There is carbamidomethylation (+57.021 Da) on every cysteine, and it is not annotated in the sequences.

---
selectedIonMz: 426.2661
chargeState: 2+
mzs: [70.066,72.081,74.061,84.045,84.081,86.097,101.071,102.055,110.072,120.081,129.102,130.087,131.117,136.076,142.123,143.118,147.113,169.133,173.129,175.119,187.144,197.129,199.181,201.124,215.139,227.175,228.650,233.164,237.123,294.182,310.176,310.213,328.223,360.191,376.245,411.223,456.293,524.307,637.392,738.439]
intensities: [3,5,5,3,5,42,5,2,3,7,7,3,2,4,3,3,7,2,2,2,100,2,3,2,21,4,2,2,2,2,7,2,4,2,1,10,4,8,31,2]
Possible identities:
  TILLTYK	firm
Mods: none
Monoisotopic mass: 850.5164 Da
Intensity explained: 81%
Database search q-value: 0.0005
Interpreted peaks: 147.113 [y1 +K], 310.176 [y2 +Y], 411.223 [y3 +T], 524.307 [y4 +L], 637.392 [y5 +L], 215.139 [b2 +TI], 328.223 [b3 +L], 129.102 [y1-H2O], 130.087 [y1-NH3], 197.129 [b2-H2O], 310.213 [b3-H2O], 74.061 [a1], 187.144 [a2], 199.181 [internal IL-CO], 227.175 [internal IL], 84.081 [immonium K-NH3], 86.097 [immonium L/I], 136.076 [immonium Y]

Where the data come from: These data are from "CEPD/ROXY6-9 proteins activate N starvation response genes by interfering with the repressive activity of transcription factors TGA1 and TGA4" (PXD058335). The sample was obtained from Arabidopsis thaliana. Experimental condition: strain: Col-0; material: root; treatment: biotin 150 µM, 1 h; extract: streptavidin pull-down of biotinylated proteins. Digestion protease: trypsin. The measurements were made on Q Exactive HF. Processing: isotope clusters collapsed and converted to charge 1; other peaks left as measured.